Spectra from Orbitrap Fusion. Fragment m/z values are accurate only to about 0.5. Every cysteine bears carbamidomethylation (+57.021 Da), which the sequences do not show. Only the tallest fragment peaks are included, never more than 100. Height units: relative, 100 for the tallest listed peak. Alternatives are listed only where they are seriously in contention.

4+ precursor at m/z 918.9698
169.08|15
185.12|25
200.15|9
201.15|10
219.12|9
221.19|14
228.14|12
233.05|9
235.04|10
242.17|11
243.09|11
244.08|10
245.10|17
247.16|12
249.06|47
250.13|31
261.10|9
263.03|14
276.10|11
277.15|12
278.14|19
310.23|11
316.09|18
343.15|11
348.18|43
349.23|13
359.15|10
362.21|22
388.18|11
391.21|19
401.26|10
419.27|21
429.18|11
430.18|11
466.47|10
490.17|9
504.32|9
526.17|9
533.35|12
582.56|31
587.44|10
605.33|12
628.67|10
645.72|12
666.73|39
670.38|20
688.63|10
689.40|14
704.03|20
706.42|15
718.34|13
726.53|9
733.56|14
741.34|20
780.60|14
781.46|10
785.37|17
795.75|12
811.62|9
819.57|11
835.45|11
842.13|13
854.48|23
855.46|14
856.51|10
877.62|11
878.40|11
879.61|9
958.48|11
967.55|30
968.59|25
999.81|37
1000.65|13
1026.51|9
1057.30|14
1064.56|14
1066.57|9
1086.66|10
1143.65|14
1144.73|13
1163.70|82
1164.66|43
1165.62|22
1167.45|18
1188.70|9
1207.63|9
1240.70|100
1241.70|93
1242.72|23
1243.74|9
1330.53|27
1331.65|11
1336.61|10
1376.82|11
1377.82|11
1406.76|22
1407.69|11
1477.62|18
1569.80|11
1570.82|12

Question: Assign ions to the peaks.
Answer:
185.12  y1 +R[+10.0083]
419.27  y3 +PH
533.35  y4 +N
670.38  y5 +H
741.34  y6 +A
854.48  y7 +L
967.55  y8 +L
1066.57  y9 +V
1163.70  y10 +P
582.56  y10^2
1406.76  y13 +GSV
1569.80  y14 +Y
842.13  y15^2 +L
877.62  y16^2 +A
999.81  y18^2 +PM[+15.9949]
666.73  y18^3
277.15  b2 +LY
391.21  b3 +N
504.32  b4 +L
718.34  b6 +DV
401.26  y3-18
249.06  a2
855.46  y7 isotope
1164.66  y10 isotope
1407.69  y13 isotope

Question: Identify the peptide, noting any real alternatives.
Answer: LYNLDVFQYELYNPM[+15.9949]ALYGSVPVLLAHNPHR[+10.0083]
Assignment confidence: 0.99

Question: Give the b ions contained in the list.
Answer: b2, b3, b4 and b6.